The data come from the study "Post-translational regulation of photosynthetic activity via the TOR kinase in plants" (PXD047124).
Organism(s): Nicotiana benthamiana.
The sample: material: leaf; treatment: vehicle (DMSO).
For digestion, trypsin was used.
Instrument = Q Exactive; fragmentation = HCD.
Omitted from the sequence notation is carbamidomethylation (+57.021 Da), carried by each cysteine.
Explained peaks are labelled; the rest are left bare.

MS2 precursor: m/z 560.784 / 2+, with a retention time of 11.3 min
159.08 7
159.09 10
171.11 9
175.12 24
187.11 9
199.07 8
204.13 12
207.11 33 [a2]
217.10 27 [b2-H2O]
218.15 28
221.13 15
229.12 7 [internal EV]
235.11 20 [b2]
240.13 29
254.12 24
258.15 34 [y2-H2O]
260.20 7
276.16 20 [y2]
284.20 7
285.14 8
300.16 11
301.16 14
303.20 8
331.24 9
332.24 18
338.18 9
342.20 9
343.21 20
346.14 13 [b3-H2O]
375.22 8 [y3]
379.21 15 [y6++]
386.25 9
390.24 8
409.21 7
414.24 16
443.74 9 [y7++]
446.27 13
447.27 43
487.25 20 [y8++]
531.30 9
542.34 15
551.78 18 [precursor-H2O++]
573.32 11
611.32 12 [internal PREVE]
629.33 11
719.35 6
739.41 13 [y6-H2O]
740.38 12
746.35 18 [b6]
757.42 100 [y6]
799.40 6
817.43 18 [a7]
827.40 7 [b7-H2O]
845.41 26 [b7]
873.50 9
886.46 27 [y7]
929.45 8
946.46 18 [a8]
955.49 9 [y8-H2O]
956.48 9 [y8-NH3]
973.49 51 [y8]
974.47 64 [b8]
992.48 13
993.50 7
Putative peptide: FSEPREVEK
Est. probability: 0.99
Monoisotopic mass: 1119.5560 Da | Intensity explained: 55% | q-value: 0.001 | Measured neutral mass: 1119.553 Da | Order not shown by the fragments: P4-E6